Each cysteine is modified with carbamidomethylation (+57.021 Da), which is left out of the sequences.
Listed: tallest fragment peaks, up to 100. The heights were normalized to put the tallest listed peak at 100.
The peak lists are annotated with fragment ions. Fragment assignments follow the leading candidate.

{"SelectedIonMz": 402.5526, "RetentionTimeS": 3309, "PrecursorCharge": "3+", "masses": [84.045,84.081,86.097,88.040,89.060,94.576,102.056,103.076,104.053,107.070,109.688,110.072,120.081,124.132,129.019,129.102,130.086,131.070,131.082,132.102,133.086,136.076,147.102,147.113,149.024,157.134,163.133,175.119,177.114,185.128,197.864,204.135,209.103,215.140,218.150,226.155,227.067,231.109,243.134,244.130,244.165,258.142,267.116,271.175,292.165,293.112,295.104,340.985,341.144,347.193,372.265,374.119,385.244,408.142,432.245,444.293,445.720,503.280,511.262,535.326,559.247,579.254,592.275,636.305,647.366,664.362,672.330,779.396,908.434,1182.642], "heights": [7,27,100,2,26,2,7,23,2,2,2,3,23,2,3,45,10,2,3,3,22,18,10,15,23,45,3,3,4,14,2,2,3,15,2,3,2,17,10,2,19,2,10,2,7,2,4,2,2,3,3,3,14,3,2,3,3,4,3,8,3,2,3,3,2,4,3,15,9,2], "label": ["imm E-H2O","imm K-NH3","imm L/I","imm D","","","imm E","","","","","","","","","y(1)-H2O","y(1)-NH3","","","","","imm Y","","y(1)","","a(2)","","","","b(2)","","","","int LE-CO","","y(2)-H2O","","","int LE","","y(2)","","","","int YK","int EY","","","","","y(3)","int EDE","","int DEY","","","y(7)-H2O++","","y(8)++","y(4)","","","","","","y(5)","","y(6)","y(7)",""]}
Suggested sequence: LALEDEYKPK
Reliability: near certain, 99%
Modifications: none | Chemical formula: C55H88N12O18 | Theoretical neutral mass: 1204.6340 Da | Mass error: +1.7 ppm | Share of listed intensity explained: 61% | Bonds covered: 8 of 9 | From protein: L-serine dehydratase (sdaA, P56072) | Residues: 411-420 | Species: Helicobacter pylori | Observed mass: 1204.636 Da | Order not fixed by the main ion series: L1-A2

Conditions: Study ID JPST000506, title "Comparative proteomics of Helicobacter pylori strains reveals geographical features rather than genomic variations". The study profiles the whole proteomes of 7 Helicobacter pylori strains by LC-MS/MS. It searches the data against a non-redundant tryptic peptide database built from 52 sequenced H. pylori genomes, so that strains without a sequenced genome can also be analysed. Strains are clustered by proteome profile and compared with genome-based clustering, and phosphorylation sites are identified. Protease for the digest: trypsin.